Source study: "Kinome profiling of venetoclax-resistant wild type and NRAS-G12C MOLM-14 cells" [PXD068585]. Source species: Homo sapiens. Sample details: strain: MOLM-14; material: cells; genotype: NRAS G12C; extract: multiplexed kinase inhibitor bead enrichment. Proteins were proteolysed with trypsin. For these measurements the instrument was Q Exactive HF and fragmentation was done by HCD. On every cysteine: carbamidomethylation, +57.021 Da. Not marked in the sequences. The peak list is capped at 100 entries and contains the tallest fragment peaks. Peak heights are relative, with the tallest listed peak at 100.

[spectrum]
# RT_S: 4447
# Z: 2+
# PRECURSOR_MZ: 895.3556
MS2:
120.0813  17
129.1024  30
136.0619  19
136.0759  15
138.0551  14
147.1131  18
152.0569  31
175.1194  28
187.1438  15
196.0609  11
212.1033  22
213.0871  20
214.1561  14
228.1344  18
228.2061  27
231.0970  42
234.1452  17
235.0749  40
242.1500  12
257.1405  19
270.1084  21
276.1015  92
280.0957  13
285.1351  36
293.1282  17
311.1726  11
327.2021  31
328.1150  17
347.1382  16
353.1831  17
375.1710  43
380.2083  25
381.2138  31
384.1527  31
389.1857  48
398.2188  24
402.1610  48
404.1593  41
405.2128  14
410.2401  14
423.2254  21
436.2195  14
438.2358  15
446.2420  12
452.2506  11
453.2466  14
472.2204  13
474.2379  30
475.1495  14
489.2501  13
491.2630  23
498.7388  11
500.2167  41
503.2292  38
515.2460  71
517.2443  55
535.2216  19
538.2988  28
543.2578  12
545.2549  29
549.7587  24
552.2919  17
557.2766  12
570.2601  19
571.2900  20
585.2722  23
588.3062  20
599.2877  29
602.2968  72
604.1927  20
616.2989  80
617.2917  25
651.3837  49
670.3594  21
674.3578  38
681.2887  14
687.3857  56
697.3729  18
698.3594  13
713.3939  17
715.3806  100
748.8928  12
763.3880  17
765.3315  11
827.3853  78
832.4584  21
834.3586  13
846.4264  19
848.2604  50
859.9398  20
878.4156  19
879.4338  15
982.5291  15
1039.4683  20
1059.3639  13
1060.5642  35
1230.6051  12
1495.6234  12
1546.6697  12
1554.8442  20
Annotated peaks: 120.0813 is F immonium; 213.0871 is y2-H2O+; 231.0970 is y2+; 257.1405 is a2+; 285.1351 is b2+; 380.2083 is b3-H2O+; 398.2188 is b3+; 545.2549 is b4+; 552.2919 is b5-CH4SO+; 763.3880 is b7-CH4SO+; 827.3853 is b7+; 848.2604 is y7-H2O+; 1039.4683 is b9+; 1059.3639 is y9-H2O+; 1495.6234 is b13-CH4SO+
Candidate: HFIM[+15.9949]APNPDDM[+15.9949]EEDP - 0.99
PTMs: oxidation on M4 and oxidation on M11; Theoretical neutral mass: 1788.6971 Da; Backbone bonds with an ion: 6 of 14; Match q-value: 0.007; Source protein: Serine/threonine-protein kinase D3 (PRKD3, O94806); Position in protein: 876-890; Organism: Homo sapiens; Neutral mass: 1788.697 Da; Order not shown by the fragments: H1-F2, A5-N7, P8-D9, D10-E13, D14-P15